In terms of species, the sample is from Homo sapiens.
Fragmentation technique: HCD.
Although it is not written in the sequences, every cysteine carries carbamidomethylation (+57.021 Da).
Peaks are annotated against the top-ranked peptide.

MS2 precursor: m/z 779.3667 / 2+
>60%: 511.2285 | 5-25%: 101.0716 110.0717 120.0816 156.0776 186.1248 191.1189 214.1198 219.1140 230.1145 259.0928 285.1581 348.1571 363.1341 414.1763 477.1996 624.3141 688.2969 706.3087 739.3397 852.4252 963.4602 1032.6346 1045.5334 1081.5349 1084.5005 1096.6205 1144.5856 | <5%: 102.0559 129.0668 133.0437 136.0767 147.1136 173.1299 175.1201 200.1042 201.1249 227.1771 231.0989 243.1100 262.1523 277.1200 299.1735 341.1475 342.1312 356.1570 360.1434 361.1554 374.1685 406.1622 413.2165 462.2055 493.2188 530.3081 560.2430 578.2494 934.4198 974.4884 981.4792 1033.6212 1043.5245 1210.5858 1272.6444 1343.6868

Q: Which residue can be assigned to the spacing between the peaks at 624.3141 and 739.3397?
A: The gap is 115.0256, which matches aspartate (D), residue mass 115.0269.

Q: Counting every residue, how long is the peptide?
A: A total of 15 residues.

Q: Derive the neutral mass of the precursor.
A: 1556.719 Da. Working: subtract the proton mass 1.00728 from the m/z, then multiply by 2.

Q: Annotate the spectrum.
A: 101.07 -> imm(Q) | 102.06 -> imm(E) | 110.07 -> imm(H) | 120.08 -> imm(F) | 156.08 -> y1 | 191.12 -> a2 | 219.11 -> b2 | 230.11 -> int TQ | 231.10 -> int ET | 243.11 -> y2 | 259.09 -> int EE | 277.12 -> int FE | 342.13 -> int EET-H2O | 348.16 -> b3 | 356.16 -> int PGGGS | 360.14 -> int EET | 406.16 -> int FEE | 414.18 -> y5 | 477.20 -> b4 | 493.22 -> y6-H2O | 511.23 -> y6 | 560.24 -> b5-H2O | 578.25 -> b5 | 624.31 -> y7 | 688.30 -> b6-H2O | 706.31 -> b6 | 739.34 -> y8 | 852.43 -> y9 | 934.42 -> b8 | 963.46 -> y10-NH3 | 1081.53 -> y11 | 1210.59 -> y12

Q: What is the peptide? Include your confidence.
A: AFEETQIDIPGGGSH
Chance of being right: 0.99
Close rivals: none close

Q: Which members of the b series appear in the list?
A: b2, b3, b4, b5, b6 and b8.

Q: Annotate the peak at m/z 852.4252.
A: Identity of m/z 852.4252: y9 - the last 9 residues (IDIPGGGSH), charge 1+.

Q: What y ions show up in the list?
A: y1, y2, y5, y6, y7, y8, y9, y11 and y12.

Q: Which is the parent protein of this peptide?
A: Plectin (PLEC, Q15149), residues 3703 to 3717.